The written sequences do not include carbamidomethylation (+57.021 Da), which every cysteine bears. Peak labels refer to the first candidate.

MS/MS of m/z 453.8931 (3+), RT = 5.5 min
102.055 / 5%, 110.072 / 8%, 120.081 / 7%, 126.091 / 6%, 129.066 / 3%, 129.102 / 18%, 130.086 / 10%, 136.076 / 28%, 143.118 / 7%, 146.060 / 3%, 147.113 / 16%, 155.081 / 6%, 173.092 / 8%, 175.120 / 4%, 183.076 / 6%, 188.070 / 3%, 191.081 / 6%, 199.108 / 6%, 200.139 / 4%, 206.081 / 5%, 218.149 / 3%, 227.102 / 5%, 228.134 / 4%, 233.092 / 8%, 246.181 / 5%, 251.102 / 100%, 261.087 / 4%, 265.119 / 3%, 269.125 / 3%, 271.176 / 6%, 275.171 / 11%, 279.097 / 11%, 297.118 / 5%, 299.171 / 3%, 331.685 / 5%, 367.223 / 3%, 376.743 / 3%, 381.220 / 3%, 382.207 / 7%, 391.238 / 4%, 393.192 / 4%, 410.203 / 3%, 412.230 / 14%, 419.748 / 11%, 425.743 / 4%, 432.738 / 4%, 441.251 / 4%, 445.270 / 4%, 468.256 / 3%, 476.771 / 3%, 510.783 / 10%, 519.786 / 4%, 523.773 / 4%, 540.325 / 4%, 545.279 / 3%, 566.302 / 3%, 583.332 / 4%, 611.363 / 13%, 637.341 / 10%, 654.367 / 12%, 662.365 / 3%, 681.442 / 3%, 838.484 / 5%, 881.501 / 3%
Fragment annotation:
y1 +K 147.113
y2 +A 218.149
y3 +G 275.171
y4 +H 412.230
y5 +K(+43.01) 583.332
y6 +A 654.367
y9 +GGI 881.501
y9(2+) 441.251
y10(2+) +A 476.771
b2 +DY 279.097
y1-H2O 129.102
y1-NH3 130.086
y2-H2O 200.139
y5-NH3 566.302
y6-NH3 637.341
y9-NH3(2+) 432.738
y10-NH3(2+) 468.256
b2-H2O 261.087
a2 251.102
internal AG 129.066
internal GGI 228.134
internal AGGI 299.171
imm. E 102.055
imm. H 110.072
imm. Y 136.076
Sequences that fit:
1. DYEAGGIAK(+43.01)HGAK, moderate, 75%
2. none of these, very low, 25%
Observed mass: 1358.657 Da

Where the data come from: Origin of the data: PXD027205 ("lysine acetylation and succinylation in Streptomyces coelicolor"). Organism(s): Streptomyces coelicolor. The sample: strain: M145; material: mycelium cells; medium: TSB with 50 mM glucose; time: log phase, 2 days. Proteins were subjected to digestion with trypsin. The fragmentation method was HCD, and the measurements were made on Q Exactive HF-X.